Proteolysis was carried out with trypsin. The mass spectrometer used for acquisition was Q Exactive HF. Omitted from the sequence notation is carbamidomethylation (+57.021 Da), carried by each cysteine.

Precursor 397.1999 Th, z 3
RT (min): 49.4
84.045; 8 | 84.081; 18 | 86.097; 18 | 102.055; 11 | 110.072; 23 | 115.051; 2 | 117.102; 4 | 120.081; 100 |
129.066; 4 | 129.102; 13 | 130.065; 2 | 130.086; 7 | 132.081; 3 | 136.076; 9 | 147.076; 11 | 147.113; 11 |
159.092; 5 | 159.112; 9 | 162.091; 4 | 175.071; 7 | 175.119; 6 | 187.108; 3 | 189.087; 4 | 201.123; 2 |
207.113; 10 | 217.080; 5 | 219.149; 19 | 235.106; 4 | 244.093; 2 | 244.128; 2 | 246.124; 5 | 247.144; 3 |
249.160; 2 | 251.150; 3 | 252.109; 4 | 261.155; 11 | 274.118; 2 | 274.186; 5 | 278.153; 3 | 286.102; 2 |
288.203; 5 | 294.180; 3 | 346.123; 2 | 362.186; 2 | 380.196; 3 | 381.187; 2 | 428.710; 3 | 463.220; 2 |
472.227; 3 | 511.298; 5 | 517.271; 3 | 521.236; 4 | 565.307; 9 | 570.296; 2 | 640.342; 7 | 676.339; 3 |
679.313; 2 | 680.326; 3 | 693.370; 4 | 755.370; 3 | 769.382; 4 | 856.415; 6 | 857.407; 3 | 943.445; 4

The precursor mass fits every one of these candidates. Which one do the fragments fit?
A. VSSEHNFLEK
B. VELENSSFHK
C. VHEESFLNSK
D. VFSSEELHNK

VFSSEELHNK (D). Matched b and y ion counts: 2 for A, 1 for B, 1 for C and 10 for D.

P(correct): 99%
Fragment matches: {"147.113": "y1+", "261.155": "y2+", "511.298": "y4+", "640.342": "y5+", "769.382": "y6+", "856.415": "y7+", "428.710": "y7++", "943.445": "y8+", "472.227": "y8++", "247.144": "b2+", "129.102": "y1-H2O+", "130.086": "y1-NH3+", "244.128": "y2-NH3+", "381.187": "y3-NH3+", "463.220": "y8-H2O++", "219.149": "a2+", "147.076": "internal SS-CO", "175.071": "internal SS", "189.087": "internal SE-CO", "207.113": "internal FS-CO", "217.080": "internal SE", "235.106": "internal FS", "251.150": "internal LH", "252.109": "internal HN", "346.123": "internal SEE", "84.045": "E-H2O immonium", "84.081": "K-NH3 immonium", "86.097": "L/I immonium", "102.055": "E immonium", "110.072": "H immonium", "120.081": "F immonium"}